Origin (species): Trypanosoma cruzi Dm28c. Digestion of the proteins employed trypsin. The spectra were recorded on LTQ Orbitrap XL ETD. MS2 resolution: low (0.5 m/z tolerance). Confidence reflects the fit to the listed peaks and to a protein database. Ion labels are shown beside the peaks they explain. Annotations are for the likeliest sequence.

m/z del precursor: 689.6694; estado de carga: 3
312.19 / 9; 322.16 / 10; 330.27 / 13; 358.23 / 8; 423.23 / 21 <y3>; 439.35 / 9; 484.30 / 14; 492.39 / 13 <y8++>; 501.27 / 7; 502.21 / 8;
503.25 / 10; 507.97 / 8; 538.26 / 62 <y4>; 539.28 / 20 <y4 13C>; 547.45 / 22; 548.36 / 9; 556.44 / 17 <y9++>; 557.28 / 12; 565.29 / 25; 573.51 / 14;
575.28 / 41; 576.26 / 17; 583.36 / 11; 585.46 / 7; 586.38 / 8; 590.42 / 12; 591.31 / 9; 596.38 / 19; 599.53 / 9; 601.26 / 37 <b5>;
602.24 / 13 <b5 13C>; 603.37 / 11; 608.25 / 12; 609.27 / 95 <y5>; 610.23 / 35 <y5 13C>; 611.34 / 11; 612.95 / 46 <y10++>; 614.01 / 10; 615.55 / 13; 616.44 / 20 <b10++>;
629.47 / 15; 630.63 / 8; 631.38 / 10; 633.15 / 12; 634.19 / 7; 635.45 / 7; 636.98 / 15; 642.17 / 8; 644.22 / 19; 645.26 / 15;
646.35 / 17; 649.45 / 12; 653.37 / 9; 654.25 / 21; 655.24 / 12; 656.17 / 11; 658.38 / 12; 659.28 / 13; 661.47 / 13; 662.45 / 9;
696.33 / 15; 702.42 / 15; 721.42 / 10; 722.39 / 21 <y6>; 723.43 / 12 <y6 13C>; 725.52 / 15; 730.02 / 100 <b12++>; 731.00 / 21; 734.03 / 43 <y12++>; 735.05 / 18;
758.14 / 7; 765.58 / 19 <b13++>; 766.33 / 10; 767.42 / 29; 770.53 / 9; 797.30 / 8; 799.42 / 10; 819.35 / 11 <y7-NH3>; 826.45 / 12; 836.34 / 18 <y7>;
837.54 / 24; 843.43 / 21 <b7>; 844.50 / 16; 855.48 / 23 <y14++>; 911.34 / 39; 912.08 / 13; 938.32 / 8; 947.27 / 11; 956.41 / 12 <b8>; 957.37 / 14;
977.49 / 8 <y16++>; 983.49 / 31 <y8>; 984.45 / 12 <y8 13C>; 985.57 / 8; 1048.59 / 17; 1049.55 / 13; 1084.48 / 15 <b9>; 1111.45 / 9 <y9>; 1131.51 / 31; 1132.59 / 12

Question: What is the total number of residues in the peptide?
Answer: Residues: 17.

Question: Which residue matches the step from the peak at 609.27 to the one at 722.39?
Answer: The gap comes to 113.12. The residue that fits is leucine or isoleucine (L/I), residue mass 113.08.

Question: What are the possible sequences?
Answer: LDEGWNQIQFNLADFTR
Match confidence: near certain, 99%

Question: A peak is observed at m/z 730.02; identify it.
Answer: The peak at m/z 730.02 is the ion b12++, which here means the first 12 residues (LDEGWNQIQFNL), charge 2+.

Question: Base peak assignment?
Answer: The peak at m/z 730.02 is assigned to b12++, which represents the first 12 residues (LDEGWNQIQFNL), charge 2+.